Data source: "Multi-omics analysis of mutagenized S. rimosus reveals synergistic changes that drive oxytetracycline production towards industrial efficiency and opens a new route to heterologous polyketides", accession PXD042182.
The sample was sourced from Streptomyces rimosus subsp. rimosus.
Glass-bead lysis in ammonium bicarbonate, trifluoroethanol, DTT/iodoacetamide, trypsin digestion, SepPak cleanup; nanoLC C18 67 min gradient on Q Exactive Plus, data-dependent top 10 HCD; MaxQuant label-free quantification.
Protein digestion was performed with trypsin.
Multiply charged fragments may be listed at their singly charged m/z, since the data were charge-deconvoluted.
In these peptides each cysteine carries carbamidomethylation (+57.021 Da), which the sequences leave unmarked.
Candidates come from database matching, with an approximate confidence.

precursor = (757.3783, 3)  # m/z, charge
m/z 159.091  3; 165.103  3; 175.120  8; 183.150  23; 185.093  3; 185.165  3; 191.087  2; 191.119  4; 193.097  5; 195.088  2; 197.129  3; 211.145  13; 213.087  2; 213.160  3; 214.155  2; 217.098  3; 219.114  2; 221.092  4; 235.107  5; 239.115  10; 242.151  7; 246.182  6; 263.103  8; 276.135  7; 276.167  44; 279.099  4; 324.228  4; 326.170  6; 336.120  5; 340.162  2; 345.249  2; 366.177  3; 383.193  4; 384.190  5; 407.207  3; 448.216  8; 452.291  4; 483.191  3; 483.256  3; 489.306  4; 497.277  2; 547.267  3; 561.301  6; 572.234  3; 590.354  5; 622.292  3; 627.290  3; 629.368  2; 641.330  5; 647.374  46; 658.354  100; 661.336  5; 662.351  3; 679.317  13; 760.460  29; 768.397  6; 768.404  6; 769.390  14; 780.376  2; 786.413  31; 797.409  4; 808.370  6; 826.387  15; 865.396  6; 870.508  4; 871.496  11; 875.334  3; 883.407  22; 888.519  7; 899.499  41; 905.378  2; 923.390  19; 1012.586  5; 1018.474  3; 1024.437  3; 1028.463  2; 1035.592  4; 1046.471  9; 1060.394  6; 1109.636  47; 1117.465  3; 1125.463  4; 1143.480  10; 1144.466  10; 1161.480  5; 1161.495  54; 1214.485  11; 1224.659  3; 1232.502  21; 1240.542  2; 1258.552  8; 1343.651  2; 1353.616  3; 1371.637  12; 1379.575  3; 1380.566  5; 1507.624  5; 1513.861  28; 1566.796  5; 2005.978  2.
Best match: HTPAGTGGFGYDPILQPLGDTR
Confidence: 99%
Mods: none | Elemental formula: C101H152N28O32 | Precursor error: +0.1 ppm | Share of listed intensity explained: 64% | Cleavages seen: 16 of 21 | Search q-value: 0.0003 | Species: Streptomyces rimosus | Residues the ladder does not order: H1-T2, P3-A4, G5-G7, G19-D20
Assignments:
  175.120 y1
  276.167 y2
  448.216 y4
  561.301 y5
  658.354 y6
  786.413 y7
  899.499 y8
  1012.586 y9
  1109.636 y10
  1224.659 y11
  239.115 b2
  407.207 b4
  622.292 b7
  679.317 b8
  340.162 b8^2+
  826.387 b9
  883.407 b10
  1046.471 b11
  1161.495 b12
  1258.552 b13
  1371.637 b14
  641.330 y6-NH3
  768.397 y7-H2O
  769.390 y7-NH3
  547.267 b6-H2O
  808.370 b9-H2O
  865.396 b10-H2O
  1028.463 b11-H2O
  1143.480 b12-H2O
  1240.542 b13-H2O
  1353.616 b14-H2O
  1018.474 a11
  1343.651 a14
  183.150 int. PI-CO
  185.093 int. DP-CO
  193.097 int. GY-CO
  211.145 int. PI
  213.087 int. DP
  214.155 int. LQ-CO
  221.092 int. GY
  242.151 int. LQ
  279.099 int. YD
  324.228 int. PIL
  326.170 int. DPI
  336.120 int. GYD
  383.193 int. PLGD
  384.190 int. PAGTG
  452.291 int. PILQ
  483.191 int. FGYD